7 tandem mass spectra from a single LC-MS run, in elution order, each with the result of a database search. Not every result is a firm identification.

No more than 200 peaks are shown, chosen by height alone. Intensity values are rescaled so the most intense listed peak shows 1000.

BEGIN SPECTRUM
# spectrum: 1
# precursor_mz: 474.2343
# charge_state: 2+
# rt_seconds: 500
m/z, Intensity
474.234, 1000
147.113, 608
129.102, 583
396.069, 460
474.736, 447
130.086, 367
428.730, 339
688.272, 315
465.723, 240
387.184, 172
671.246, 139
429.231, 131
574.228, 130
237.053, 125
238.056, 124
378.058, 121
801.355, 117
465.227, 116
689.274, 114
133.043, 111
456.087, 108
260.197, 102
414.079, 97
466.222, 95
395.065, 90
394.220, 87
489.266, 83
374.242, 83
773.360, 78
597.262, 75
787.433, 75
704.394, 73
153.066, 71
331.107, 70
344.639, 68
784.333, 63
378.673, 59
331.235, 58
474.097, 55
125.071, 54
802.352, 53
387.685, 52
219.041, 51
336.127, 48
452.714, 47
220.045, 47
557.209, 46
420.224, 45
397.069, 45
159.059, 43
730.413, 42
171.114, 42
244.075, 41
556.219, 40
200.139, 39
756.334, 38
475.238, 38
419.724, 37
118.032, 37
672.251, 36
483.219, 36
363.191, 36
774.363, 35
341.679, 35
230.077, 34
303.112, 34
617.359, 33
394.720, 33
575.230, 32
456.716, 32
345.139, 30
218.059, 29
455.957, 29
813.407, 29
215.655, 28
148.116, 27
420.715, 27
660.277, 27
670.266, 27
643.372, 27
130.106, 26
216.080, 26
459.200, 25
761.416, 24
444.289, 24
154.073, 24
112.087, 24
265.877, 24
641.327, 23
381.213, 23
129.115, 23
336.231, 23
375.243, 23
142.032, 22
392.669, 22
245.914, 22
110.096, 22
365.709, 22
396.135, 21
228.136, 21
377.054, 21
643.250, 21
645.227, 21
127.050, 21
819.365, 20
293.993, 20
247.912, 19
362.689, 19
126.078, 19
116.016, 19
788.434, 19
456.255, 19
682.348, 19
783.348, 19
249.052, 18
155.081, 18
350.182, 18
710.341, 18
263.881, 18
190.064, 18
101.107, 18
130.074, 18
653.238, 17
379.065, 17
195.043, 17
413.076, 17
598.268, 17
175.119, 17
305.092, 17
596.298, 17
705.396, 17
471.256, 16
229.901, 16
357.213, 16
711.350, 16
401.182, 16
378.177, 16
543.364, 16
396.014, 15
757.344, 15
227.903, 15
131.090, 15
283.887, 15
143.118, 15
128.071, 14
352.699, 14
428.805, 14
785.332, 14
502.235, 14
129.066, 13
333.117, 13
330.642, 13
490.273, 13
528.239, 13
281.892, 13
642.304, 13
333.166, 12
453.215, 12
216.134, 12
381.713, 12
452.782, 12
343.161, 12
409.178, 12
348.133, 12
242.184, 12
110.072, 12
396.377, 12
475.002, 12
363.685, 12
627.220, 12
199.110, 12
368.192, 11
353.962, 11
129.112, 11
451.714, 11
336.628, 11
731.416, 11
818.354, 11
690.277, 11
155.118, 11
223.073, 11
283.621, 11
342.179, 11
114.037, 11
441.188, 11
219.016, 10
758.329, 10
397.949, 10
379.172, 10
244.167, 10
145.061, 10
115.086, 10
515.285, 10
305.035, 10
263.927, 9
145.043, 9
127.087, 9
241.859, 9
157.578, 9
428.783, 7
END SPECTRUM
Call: [Delta:H(2)C(2)]-C[Carbamidomethyl]GSKDNIK
How sure: strong
Mods: an acetaldehyde adduct on the N-terminus and carbamidomethylation on C1 | Error: -0.2 ppm | Share of listed intensity explained: 57% | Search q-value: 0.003
Peak identities: 101.11 [immonium K] | 127.05 [internal GS-H2O] | 129.10 [y1-H2O] | 130.09 [y1-NH3] | 131.09 [y1-NH3 M+1] | 133.04 [immonium C(cam)] | 145.06 [internal GS] | 147.11 [y1] | 148.12 [y1 M+1] | 159.06 [a1] | 200.14 [internal NI-CO] | 216.08 [a2] | 216.13 [internal SK] | 228.14 [internal NI] | 230.08 [internal DN] | 242.18 [y2-H2O] | 244.08 [b2] | 260.20 [y2] | 303.11 [a3] | 331.11 [b3] | 336.13 [b6-NH3(2+)] | 336.63 [b6-NH3(2+) M+1] | 343.16 [internal DNI] | 344.64 [b6(2+)] | 345.14 [b6(2+) M+1] | 352.70 [y6(2+)] | 357.21 [y3-NH3] | 374.24 [y3] | 375.24 [y3 M+1] | 381.21 [y7(2+)] | 381.71 [y7(2+) M+1] | 392.67 [b7-NH3(2+)] | 401.18 [b7(2+)] | 441.19 [b4-H2O] | 459.20 [b4] | 465.23 [precursor-H2O(2+)] | 465.72 [precursor-NH3(2+)] | 466.22 [precursor-NH3(2+) M+1] | 471.26 [y4-H2O] | 474.23 [precursor(2+)] | 474.74 [precursor(2+) M+1] | 475.24 [precursor(2+) M+2] | 489.27 [y4] | 490.27 [y4 M+1] | 556.22 [b5-H2O] | 574.23 [b5] | 575.23 [b5 M+1] | 617.36 [y5] | 660.28 [a6] | 670.27 [b6-H2O] | 671.25 [b6-NH3] | 672.25 [b6-NH3 M+1] | 688.27 [b6] | 689.27 [b6 M+1] | 690.28 [b6 M+2] | 704.39 [y6] | 705.40 [y6 M+1] | 761.42 [y7] | 773.36 [a7] | 774.36 [a7 M+1] | 783.35 [b7-H2O] | 784.33 [b7-NH3] | 785.33 [b7-NH3 M+1] | 801.36 [b7] | 802.35 [b7 M+1]

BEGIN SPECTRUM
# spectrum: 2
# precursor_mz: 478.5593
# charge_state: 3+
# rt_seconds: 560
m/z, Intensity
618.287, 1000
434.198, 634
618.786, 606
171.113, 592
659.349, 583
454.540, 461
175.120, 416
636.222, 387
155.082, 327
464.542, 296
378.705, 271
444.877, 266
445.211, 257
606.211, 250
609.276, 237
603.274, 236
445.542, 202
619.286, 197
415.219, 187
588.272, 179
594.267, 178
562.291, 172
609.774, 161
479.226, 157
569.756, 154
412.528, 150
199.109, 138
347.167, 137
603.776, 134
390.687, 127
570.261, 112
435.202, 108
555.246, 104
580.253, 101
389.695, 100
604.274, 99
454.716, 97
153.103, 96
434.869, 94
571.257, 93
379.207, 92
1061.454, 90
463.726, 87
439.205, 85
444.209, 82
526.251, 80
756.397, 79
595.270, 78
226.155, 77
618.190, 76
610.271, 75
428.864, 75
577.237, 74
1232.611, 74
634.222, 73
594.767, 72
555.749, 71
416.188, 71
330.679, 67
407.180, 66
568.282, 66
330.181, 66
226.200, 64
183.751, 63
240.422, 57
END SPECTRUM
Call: TPPSSGEPPKSGDR and a sodium ion in place of a proton (+21.982 Da), position not fixed by the fragments
How sure: strong
From protein: Microtubule-associated protein tau (MAPT, P10636)
Peak identities: 171.11 [a2] | 175.12 [y1] | 199.11 [b2] | 226.16 [internal PK] | 330.18 [y6(2+)] | 347.17 [y3] | 378.71 [y7(2+)] | 379.21 [y7(2+) M+1] | 412.53 [y12(3+)] | 416.19 [y4-H2O] | 434.20 [y4] | 435.20 [y4 M+1] | 444.88 [y13(3+)] | 445.21 [y13(3+) M+1] | 445.54 [y13(3+) M+2] | 526.25 [y10(2+)] | 562.29 [y5] | 569.76 [y11(2+)] | 570.26 [y11(2+) M+1] | 609.28 [y12-H2O(2+)] | 609.77 [y12-H2O(2+) M+1] | 610.27 [y12-H2O(2+) M+2] | 618.29 [y12(2+)] | 618.79 [y12(2+) M+1] | 619.29 [y12(2+) M+2] | 659.35 [y6] | 756.40 [y7]

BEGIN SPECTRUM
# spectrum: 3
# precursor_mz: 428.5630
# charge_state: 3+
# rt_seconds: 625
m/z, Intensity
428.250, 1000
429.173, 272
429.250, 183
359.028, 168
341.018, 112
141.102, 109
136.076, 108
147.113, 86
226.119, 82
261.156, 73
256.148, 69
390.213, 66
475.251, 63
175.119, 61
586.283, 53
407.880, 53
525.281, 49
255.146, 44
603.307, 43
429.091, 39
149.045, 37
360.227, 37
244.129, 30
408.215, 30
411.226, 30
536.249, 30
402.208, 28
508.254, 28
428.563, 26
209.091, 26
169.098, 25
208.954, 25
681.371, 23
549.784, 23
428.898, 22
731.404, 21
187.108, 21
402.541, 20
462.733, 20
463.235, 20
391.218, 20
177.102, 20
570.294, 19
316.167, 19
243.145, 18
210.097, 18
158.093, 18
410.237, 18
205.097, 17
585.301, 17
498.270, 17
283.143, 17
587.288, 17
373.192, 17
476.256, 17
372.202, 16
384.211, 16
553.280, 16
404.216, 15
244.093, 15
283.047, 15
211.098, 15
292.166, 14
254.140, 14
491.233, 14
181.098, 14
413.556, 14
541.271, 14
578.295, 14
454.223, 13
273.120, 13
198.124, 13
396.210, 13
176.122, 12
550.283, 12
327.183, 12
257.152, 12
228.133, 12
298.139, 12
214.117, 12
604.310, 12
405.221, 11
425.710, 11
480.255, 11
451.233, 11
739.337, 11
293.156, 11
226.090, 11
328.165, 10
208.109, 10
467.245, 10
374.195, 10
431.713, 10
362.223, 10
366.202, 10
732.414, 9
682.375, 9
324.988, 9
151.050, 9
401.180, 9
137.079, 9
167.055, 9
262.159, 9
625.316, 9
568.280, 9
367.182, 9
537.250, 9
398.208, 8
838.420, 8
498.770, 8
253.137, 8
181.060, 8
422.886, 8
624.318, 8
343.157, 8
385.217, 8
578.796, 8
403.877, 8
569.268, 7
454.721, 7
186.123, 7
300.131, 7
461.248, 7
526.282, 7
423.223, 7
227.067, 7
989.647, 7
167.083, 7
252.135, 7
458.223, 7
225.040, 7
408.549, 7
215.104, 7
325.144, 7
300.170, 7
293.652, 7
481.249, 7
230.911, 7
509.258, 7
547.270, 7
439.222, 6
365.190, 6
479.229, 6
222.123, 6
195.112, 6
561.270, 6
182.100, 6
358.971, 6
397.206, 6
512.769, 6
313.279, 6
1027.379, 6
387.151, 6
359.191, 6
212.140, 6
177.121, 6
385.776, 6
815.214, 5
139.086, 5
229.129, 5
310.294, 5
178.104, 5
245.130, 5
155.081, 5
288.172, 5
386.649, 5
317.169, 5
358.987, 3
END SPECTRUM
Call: [Carbamidomethyl]-KGFYKQDVNK
How sure: weak
Other possibilities: K[Carbamidomethyl]GFYKQDVNK [very weak]
The fragments leave the site open.
Peak identities for the first candidate: 136.08 [immonium Y] | 137.08 [immonium Y M+1] | 147.11 [y1] | 186.12 [b1] | 226.12 [b2-NH3] | 243.15 [b2] | 244.13 [y2-NH3] | 245.13 [y2-NH3 M+1] | 261.16 [y2] | 262.16 [y2 M+1] | 293.16 [y5-H2O(2+)] | 360.23 [y3] | 362.22 [a3] | 366.20 [y6(2+)] | 372.20 [b3-H2O] | 373.19 [b3-NH3] | 390.21 [b3] | 391.22 [b3 M+1] | 396.21 [b6-H2O(2+)] | 422.89 [precursor-NH3(3+)] | 423.22 [precursor-NH3(3+) M+1] | 428.56 [precursor(3+)] | 428.90 [precursor(3+) M+1] | 439.22 [y7-NH3(2+)] | 454.22 [b7-NH3(2+)] | 454.72 [b7-NH3(2+) M+1] | 458.22 [y4-NH3] | 462.73 [b7(2+)] | 463.24 [b7(2+) M+1] | 475.25 [y4] | 476.26 [y4 M+1] | 525.28 [a4] | 526.28 [a4 M+1] | 536.25 [b4-NH3] | 537.25 [b4-NH3 M+1] | 541.27 [y9-NH3(2+)] | 549.78 [y9(2+)] | 550.28 [y9(2+) M+1] | 553.28 [b4] | 585.30 [y5-H2O] | 586.28 [y5-NH3] | 587.29 [y5-NH3 M+1] | 603.31 [y5] | 604.31 [y5 M+1] | 681.37 [b5] | 682.38 [b5 M+1] | 731.40 [y6] | 732.41 [y6 M+1]

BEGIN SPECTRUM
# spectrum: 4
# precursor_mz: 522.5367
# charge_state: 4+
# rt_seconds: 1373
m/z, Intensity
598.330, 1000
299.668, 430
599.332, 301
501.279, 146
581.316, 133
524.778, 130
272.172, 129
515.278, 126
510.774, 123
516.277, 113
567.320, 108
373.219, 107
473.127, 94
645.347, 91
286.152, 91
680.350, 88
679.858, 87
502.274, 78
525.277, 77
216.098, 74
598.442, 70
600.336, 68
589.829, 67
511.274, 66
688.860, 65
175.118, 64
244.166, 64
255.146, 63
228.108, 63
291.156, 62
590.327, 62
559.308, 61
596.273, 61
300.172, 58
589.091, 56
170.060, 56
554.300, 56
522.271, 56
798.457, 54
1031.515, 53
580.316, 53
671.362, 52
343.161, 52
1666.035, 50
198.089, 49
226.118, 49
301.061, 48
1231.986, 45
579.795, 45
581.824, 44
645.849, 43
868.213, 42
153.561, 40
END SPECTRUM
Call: LNDKAAK[Carbamidomethyl]SYIQSLPQTPR
How sure: very weak
Other possibilities: LNDK[Carbamidomethyl]AAKSYIQSLPQTPR [very weak]; [Carbamidomethyl]-LNDKAAKSYIQSLPQTPR [very weak]; LND[Carbamidomethyl]KAAKSYIQSLPQTPR [very weak]
The fragments leave the site open.
Peak identities for the first candidate: 175.12 [y1] | 198.09 [internal QS-H2O] | 216.10 [internal QS] | 226.12 [internal PQ] | 255.15 [y2-NH3] | 272.17 [y2] | 291.16 [y5-NH3(2+)] | 299.67 [y5(2+)] | 300.17 [y5(2+) M+1] | 343.16 [b3] | 373.22 [y3] | 501.28 [y4] | 524.78 [b9(2+)] | 525.28 [b9(2+) M+1] | 580.32 [y5-H2O] | 581.32 [b10(2+)] | 598.33 [y5] | 599.33 [y5 M+1] | 600.34 [y5 M+2] | 645.35 [b11(2+)] | 645.85 [b11(2+) M+1] | 679.86 [b12-H2O(2+)] | 680.35 [b12-NH3(2+)] | 688.86 [b12(2+)] | 798.46 [b7] | 1031.52 [b9-NH3]

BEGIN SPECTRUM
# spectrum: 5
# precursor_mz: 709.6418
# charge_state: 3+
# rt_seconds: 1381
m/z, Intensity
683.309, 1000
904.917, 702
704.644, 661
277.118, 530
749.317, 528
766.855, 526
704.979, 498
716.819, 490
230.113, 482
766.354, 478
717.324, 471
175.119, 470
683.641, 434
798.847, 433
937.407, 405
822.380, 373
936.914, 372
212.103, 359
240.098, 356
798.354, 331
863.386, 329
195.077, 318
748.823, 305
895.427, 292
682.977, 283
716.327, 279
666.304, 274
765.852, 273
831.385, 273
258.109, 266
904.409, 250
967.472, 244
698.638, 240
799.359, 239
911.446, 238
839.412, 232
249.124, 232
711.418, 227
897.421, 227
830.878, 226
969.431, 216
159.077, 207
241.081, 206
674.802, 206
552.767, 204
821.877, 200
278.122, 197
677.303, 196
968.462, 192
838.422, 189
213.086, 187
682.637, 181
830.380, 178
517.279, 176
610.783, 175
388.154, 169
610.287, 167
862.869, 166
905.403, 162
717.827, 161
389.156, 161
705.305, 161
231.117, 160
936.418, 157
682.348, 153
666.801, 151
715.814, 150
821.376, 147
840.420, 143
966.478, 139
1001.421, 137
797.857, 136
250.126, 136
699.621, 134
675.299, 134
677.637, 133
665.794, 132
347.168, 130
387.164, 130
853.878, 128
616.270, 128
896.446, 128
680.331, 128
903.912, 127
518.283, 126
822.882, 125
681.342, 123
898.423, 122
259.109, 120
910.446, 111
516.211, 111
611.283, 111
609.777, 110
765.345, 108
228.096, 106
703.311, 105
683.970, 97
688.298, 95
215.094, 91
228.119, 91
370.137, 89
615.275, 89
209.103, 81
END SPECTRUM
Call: unknown

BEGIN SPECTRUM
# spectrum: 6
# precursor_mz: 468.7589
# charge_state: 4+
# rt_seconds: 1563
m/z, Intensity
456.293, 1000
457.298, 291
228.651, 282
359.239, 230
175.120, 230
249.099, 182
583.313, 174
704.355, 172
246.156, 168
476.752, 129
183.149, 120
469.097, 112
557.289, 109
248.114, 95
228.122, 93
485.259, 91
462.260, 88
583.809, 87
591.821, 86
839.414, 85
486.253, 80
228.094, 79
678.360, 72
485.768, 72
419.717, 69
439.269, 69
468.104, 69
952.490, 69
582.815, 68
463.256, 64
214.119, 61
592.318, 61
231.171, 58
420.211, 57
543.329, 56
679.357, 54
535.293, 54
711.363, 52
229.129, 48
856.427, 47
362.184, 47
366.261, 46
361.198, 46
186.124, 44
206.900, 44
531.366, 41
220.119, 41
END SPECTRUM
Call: QHIYK[Carbamidomethyl]EIVNFSPIAR
How sure: weak
Other possibilities: QHIYKE[Carbamidomethyl]IVNFSPIAR [very weak]
The fragments leave the site open.
Peak identities for the first candidate: 175.12 [y1] | 186.12 [internal VN-CO] | 214.12 [internal VN] | 228.65 [y4(2+)] | 229.13 [y2-NH3] | 246.16 [y2] | 248.11 [b2-H2O] | 249.10 [b2-NH3] | 359.24 [y3] | 361.20 [b3-H2O] | 362.18 [b3-NH3] | 419.72 [b6-H2O(2+)] | 420.21 [b6-NH3(2+)] | 439.27 [y4-NH3] | 456.29 [y4] | 457.30 [y4 M+1] | 476.75 [b7-NH3(2+)] | 485.26 [b7(2+)] | 543.33 [y5] | 582.82 [b9-H2O(2+)] | 583.31 [b9-NH3(2+)] | 583.81 [b9-NH3(2+) M+1] | 591.82 [b9(2+)] | 592.32 [b9(2+) M+1] | 839.41 [b6-NH3] | 856.43 [b6] | 952.49 [b7-NH3]

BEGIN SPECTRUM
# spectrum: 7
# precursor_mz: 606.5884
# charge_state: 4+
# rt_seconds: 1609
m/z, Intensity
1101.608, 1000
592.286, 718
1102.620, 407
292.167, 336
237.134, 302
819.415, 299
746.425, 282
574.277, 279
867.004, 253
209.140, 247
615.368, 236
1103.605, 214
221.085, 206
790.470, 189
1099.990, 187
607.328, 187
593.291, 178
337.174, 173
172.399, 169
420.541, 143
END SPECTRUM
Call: HVPGGGSVQIVYKPVDLSK[Formyl]VTSK
How sure: very weak
Other possibilities: HVPGGGSVQIVYKPVDLS[Formyl]KVTSK [very weak]; HVPGGGSVQIVYKPVDLSKVTS[Formyl]K [very weak]
The fragments leave the site open.
Peak identities for the first candidate: 209.14 [a2] | 237.13 [b2] | 292.17 [internal YK] | 337.17 [b8-H2O(2+)] | 574.28 [b7-H2O] | 592.29 [b7] | 593.29 [b7 M+1] | 615.37 [y11(2+)] | 746.43 [y13(2+)] | 790.47 [y7] | 819.42 [b9] | 867.00 [y15(2+)] | 1101.61 [y10] | 1102.62 [y10 M+1]

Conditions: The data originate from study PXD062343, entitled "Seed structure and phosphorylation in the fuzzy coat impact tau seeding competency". Sample species: Homo sapiens. The study asks how tau filament core structure and phosphorylation of the disordered fuzzy coat affect tau seeding in primary neurons and mice. For the proteomics part, tau was phosphorylated in vitro with single kinases (CK1 delta, GSK3 beta, SAPK4) or a combination of all three. Excised gel bands were analysed by LC-MS/MS to map phosphorylation sites against untreated tau, with one run per treatment. Experimental condition: treatment: SAPK4 (MAPK13) kinase. Protease: trypsin. Run on Orbitrap Exploris 480, fragmented with HCD.